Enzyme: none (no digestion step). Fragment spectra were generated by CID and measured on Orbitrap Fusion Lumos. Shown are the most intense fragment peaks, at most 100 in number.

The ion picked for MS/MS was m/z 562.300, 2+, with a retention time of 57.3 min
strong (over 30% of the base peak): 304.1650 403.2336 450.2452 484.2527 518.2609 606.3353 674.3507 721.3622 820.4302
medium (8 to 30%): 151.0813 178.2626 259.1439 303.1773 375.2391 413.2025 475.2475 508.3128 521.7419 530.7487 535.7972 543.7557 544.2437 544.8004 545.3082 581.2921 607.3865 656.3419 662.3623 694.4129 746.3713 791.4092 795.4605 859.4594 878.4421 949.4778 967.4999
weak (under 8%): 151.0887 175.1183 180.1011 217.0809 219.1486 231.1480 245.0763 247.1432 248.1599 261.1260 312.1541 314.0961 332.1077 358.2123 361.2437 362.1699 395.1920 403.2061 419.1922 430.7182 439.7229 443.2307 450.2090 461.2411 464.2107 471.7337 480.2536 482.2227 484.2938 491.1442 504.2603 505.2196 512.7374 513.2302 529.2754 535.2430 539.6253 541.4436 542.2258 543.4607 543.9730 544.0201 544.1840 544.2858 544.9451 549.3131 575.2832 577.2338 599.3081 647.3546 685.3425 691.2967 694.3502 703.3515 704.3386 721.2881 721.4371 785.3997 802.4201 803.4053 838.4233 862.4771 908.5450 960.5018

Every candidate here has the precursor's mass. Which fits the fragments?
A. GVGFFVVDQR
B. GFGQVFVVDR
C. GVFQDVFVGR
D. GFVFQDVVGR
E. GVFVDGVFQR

Candidate E. Matches (b and y ions) = 5 for A, 3 for B, 6 for C, 5 for D and 15 for E.

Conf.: confident, 99%
Matched peaks: 175.1183 [y1] | 219.1486 [internal VF-28] | 247.1432 [internal VF] | 303.1773 [y2] | 304.1650 [b3] | 362.1699 [internal FVD] | 375.2391 [a4] | 403.2336 [b4] | 419.1922 [internal FVDG] | 450.2452 [y3] | 461.2411 [internal VFVD] | 475.2475 [y8-18^2+] | 484.2527 [y8^2+] | 518.2609 [b5] | 549.3131 [y4] | 575.2832 [b6] | 606.3353 [y5] | 656.3419 [b7-18] | 674.3507 [b7] | 703.3515 [y6-18] | 704.3386 [y6-17] | 721.3622 [y6] | 802.4201 [y7-18] | 803.4053 [b8-18] | 820.4302 [y7] | 949.4778 [b9] | 967.4999 [y8]
Apparently also in the isolation window: ESITSVFITK (2+, m/z 562.81): 217.0809 [b2] | 248.1599 [y2] | 361.2437 [y3] | 508.3128 [y4] | 694.4129 [y6] | 795.4605 [y7] | 908.5450 [y8]